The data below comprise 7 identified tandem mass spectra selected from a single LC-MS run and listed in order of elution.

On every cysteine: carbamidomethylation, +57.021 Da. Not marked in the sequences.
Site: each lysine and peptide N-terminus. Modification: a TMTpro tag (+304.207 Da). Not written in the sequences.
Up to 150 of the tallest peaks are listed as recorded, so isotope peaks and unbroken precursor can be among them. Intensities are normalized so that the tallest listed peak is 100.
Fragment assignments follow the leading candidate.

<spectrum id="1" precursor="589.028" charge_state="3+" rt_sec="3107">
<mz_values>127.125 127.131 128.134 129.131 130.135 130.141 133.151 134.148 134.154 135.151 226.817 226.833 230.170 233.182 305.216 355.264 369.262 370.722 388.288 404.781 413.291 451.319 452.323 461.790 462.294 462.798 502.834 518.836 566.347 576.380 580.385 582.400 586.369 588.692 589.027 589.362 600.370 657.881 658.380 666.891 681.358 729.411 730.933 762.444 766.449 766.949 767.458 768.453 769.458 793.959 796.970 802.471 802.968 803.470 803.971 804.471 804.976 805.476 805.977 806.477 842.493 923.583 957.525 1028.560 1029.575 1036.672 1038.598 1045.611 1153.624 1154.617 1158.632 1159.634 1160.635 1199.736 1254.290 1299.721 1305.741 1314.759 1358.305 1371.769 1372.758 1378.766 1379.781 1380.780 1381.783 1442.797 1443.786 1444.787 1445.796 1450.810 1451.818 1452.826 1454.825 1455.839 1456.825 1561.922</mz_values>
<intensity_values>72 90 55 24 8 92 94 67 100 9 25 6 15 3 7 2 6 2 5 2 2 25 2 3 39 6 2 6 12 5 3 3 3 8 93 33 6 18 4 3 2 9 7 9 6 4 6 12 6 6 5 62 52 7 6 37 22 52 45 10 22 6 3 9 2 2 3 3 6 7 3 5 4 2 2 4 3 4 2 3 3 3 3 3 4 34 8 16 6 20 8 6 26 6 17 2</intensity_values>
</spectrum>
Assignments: reporter ion at 127.125, reporter ion at 127.131, reporter ion at 128.134, reporter ion at 129.131, reporter ion at 130.135, reporter ion at 130.141, reporter ion at 133.151, reporter ion at 134.148, reporter ion at 134.154, reporter ion at 135.151, tag ion at 305.216, b1²⁺ at 369.262, b2²⁺ at 404.781, y1 at 451.319, y1 13C at 452.323, b3²⁺ at 462.294, b3²⁺ 13C at 462.798, b4²⁺ at 518.836, y2 at 566.347, precursor³⁺ at 589.027, precursor³⁺ 13C at 589.362, b5²⁺ at 600.370, b6²⁺ at 657.881, b6²⁺ 13C at 658.380, y3 at 729.411, y4 at 842.493, b3 at 923.583, y5 at 957.525, y6 at 1028.560, b4 at 1036.672, b5 at 1199.736, b6 at 1314.759
Suggested sequence: KADLYDK, 0.99

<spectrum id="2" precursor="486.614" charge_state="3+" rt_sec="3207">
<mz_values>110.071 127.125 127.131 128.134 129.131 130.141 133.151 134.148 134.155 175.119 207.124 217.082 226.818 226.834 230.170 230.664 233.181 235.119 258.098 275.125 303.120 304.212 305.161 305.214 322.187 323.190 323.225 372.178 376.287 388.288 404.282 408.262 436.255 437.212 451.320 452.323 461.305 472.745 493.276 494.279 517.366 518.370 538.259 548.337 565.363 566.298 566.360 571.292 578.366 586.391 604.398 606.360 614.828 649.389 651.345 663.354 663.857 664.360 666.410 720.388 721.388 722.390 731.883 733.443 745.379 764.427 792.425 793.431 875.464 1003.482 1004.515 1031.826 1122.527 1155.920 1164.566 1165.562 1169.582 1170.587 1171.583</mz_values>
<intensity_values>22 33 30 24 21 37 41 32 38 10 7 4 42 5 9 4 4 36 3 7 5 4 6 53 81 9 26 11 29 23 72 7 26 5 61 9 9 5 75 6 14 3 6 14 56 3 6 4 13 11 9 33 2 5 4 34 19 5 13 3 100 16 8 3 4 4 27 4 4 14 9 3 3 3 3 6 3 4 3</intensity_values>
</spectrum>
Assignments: reporter ion at 127.125, reporter ion at 127.131, reporter ion at 128.134, reporter ion at 129.131, reporter ion at 130.141, reporter ion at 133.151, reporter ion at 134.148, reporter ion at 134.155, tag ion at 305.214, a1 at 408.262, b1 at 436.255, y1 at 451.320, y1 13C at 452.323, b2 at 493.276, b2 13C at 494.279, y2-NH3 at 548.337, y2 at 565.363, a3 at 578.366, b3 at 606.360, y3-NH3 at 649.389, y3 at 666.410, b4 at 721.388, b4 13C at 722.390, a5 at 764.427, b5 at 792.425, b5 13C at 793.431, b6-H2O at 875.464
Suggested sequence: MGLDATNK, 0.99

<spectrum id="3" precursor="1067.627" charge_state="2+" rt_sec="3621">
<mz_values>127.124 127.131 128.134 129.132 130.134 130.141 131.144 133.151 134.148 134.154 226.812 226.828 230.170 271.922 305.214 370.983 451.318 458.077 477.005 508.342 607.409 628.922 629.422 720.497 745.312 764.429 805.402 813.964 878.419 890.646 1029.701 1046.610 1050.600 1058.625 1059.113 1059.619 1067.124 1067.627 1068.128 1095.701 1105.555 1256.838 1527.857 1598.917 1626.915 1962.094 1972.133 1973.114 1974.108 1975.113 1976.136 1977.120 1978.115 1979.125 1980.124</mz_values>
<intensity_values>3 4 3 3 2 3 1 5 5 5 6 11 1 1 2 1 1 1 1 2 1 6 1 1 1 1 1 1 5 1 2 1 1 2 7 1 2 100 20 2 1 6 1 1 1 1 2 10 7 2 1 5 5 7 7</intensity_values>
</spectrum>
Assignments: reporter ion at 127.124, reporter ion at 127.131, reporter ion at 128.134, reporter ion at 129.132, reporter ion at 130.134, reporter ion at 130.141, reporter ion at 131.144, reporter ion at 133.151, reporter ion at 134.148, reporter ion at 134.154, tag ion at 305.214, y1 at 451.318, y2 at 508.342, y3 at 607.409, y9²⁺ at 628.922, y9²⁺ 13C at 629.422, y4 at 720.497, b12²⁺ at 764.429, b13²⁺ at 813.964, b6 at 878.419, y7 at 1029.701, precursor-H2O²⁺ at 1058.625, precursor-NH3²⁺ at 1059.113, precursor-NH3²⁺ 13C at 1059.619, precursor²⁺ at 1067.627, precursor²⁺ 13C at 1068.128, b8 at 1105.555, y9 at 1256.838, b12 at 1527.857, a13 at 1598.917, b13 at 1626.915
Suggested sequence: GNASEDARPIVLVGK, 0.90

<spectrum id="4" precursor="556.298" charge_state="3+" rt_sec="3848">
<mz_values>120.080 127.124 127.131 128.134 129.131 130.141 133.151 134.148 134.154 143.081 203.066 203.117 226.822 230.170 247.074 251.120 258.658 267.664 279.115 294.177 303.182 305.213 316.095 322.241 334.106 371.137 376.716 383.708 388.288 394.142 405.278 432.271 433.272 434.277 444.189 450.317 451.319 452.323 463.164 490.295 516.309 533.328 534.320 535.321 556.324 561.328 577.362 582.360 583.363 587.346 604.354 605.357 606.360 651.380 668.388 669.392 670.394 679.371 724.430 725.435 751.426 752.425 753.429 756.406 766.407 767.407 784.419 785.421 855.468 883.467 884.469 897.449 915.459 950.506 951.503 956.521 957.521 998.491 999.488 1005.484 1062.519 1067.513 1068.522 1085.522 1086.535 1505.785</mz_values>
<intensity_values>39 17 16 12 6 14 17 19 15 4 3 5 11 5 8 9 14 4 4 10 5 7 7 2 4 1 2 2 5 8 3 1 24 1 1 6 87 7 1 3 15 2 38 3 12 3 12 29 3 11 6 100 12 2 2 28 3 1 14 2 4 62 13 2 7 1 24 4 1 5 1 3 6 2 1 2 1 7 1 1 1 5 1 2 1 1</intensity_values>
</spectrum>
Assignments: Imm-F at 120.080, reporter ion at 127.124, reporter ion at 127.131, reporter ion at 128.134, reporter ion at 129.131, reporter ion at 130.141, reporter ion at 133.151, reporter ion at 134.148, reporter ion at 134.154, int(DS) at 203.066, int(MD) at 247.074, int(FM-CO) at 251.120, int(FM) at 279.115, tag ion at 305.213, int(MDS-H2O) at 316.095, int(MDS) at 334.106, y4-H2O²⁺ at 383.708, int(FMD) at 394.142, a1 at 405.278, b1 at 433.272, b1 13C at 434.277, y1 at 451.319, y1 13C at 452.323, b2-H2O at 516.309, b2 at 534.320, b2 13C at 535.321, a3 at 577.362, y2 at 582.360, y2 13C at 583.363, b3-H2O at 587.346, b3 at 605.357, b3 13C at 606.360, y3-H2O at 651.380, y3 at 669.392, y3 13C at 670.394, a4 at 724.430, a4 13C at 725.435, b4 at 752.425, b4 13C at 753.429, y4-H2O at 766.407, y4-H2O 13C at 767.407, y4 at 784.419, y4 13C at 785.421, a5 at 855.468, b5 at 883.467, b5 13C at 884.469, y5-H2O at 897.449, y5 at 915.459, b6 at 998.491, b6 13C at 999.488, y6 at 1062.519, b7-H2O at 1067.513, b7-H2O 13C at 1068.522, b7 at 1085.522
Suggested sequence: QTAFMDSMK, 0.99

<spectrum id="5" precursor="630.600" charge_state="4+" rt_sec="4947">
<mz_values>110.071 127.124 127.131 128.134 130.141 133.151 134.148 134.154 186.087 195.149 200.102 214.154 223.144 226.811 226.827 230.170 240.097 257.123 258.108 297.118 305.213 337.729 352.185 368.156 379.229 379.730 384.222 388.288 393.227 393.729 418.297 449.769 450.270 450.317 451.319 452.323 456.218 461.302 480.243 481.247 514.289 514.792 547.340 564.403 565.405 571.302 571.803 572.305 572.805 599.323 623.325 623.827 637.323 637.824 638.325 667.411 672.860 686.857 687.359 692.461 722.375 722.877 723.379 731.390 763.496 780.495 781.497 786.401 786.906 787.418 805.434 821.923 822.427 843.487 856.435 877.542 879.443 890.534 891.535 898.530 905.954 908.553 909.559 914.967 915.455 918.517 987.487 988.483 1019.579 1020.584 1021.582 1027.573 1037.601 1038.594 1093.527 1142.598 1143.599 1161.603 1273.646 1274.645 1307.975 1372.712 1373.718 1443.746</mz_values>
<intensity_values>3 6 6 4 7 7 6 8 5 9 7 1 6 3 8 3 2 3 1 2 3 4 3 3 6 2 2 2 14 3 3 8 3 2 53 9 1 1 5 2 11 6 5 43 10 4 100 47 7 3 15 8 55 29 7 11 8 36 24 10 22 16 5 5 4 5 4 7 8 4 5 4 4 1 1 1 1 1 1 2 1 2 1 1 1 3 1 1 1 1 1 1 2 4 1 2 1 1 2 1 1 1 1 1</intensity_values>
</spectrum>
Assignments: Imm-H at 110.071, reporter ion at 127.124, reporter ion at 127.131, reporter ion at 128.134, reporter ion at 130.141, reporter ion at 133.151, reporter ion at 134.148, reporter ion at 134.154, int(AN) at 186.087, int(AQ) at 200.102, int(ANA) at 257.123, tag ion at 305.213, int(ETH) at 368.156, b4-H2O²⁺ at 384.222, b4²⁺ at 393.227, b4²⁺ 13C at 393.729, b1 at 418.297, b5²⁺ at 449.769, b5²⁺ 13C at 450.270, y1 at 451.319, y1 13C at 452.323, b6²⁺ at 514.289, b6²⁺ 13C at 514.792, b2 at 547.340, y2 at 564.403, y2 13C at 565.405, b7²⁺ at 571.803, b7²⁺ 13C at 572.305, b7²⁺ 13C2 at 572.805, b8²⁺ at 637.323, b8²⁺ 13C at 637.824, b8²⁺ 13C2 at 638.325, b9²⁺ at 686.857, b9²⁺ 13C at 687.359, y3 at 692.461, b10²⁺ at 722.375, b10²⁺ 13C at 722.877, b10²⁺ 13C2 at 723.379, y4 at 763.496, b11²⁺ at 786.401, b11²⁺ 13C at 786.906, b12²⁺ at 821.923, b12²⁺ 13C at 822.427, y5 at 877.542, b5 at 898.530, b14-NH3²⁺ at 905.954, b6 at 1027.573, b7 at 1142.598, b7 13C at 1143.599, b8 at 1273.646, b8 13C at 1274.645, b9 at 1372.712, b9 13C at 1373.718, b10 at 1443.746
Suggested sequence: IETHLEDMVAQANAQLK, 0.99

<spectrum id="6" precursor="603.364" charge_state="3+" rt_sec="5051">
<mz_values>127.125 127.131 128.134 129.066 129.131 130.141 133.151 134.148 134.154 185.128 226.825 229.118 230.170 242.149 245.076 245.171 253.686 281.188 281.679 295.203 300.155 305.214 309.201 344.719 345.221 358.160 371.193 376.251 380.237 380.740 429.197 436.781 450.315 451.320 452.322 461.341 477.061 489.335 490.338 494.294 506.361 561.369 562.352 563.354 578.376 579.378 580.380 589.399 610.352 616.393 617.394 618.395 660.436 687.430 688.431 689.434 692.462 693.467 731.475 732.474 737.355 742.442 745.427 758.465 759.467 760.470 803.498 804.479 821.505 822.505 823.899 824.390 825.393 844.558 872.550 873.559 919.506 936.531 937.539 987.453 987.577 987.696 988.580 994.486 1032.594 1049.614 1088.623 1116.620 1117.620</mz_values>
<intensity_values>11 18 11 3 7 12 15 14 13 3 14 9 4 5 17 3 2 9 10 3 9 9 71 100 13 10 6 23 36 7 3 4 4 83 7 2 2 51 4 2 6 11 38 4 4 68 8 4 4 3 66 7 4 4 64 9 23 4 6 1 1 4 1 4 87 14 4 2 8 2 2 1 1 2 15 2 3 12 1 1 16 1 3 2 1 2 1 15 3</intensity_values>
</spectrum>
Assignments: reporter ion at 127.125, reporter ion at 127.131, reporter ion at 128.134, reporter ion at 129.131, reporter ion at 130.141, reporter ion at 133.151, reporter ion at 134.148, reporter ion at 134.154, int(AL) at 185.128, int(LD) at 229.118, int(IQ) at 242.149, int(DE) at 245.076, y2-NH3²⁺ at 281.679, int(ALD) at 300.155, tag ion at 305.214, int(LDE) at 358.160, int(ELQ) at 371.193, b1 at 376.251, int(ALDE) at 429.197, y1 at 451.320, y1 13C at 452.322, a2 at 461.341, b2 at 489.335, b2 13C at 490.338, y2-H2O at 561.369, y2-NH3 at 562.352, y2-NH3 13C at 563.354, y2 at 579.378, y2 13C at 580.380, a3 at 589.399, b3 at 617.394, b3 13C at 618.395, a4 at 660.436, b4 at 688.431, b4 13C at 689.434, y3 at 692.462, y3 13C at 693.467, a5 at 731.475, a5 13C at 732.474, b5-NH3 at 742.442, b5 at 759.467, b5 13C at 760.470, y4-H2O at 803.498, y4-NH3 at 804.479, y4 at 821.505, y4 13C at 822.505, a6 at 844.558, b6 at 872.550, b6 13C at 873.559, y5-NH3 at 919.506, y5 at 936.531, y5 13C at 937.539, b7 at 987.577, b7 13C at 988.580, y6-NH3 at 1032.594, y6 at 1049.614, a8 at 1088.623, b8 at 1116.620, b8 13C at 1117.620
Suggested sequence: AIQAALDELQK, 0.99

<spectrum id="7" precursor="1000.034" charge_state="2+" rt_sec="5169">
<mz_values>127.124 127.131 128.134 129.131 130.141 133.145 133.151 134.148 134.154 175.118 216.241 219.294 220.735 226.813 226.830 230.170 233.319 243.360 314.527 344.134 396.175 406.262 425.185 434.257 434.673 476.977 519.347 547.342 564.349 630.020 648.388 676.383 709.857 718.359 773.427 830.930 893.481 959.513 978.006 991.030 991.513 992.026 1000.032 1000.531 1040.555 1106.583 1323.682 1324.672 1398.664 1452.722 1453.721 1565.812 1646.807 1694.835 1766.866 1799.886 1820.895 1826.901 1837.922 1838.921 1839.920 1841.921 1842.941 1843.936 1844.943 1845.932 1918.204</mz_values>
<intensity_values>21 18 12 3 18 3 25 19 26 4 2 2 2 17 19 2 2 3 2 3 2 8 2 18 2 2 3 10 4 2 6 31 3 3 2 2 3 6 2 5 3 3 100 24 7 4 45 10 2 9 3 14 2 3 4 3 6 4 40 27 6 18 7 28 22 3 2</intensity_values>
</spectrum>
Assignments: reporter ion at 127.124, reporter ion at 127.131, reporter ion at 128.134, reporter ion at 129.131, reporter ion at 130.141, reporter ion at 133.145, reporter ion at 133.151, reporter ion at 134.148, reporter ion at 134.154, y1 at 175.118, a1 at 406.262, b1 at 434.257, a2 at 519.347, b2 at 547.342, y4 at 564.349, a3 at 648.388, b3 at 676.383, y11-NH3²⁺ at 718.359, y7 at 893.481, b5 at 959.513, precursor-H2O²⁺ at 991.030, precursor-NH3²⁺ at 991.513, precursor²⁺ at 1000.032, precursor²⁺ 13C at 1000.531, y8 at 1040.555, b6 at 1106.583, y10 at 1323.682, y11 at 1452.722, y11 13C at 1453.721, y12 at 1565.812, b11-NH3 at 1694.835
Suggested sequence: EIEPWFNNTYILR, 0.99

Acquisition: Digestion of the proteins employed trypsin. For these measurements the instrument was Orbitrap Fusion Lumos.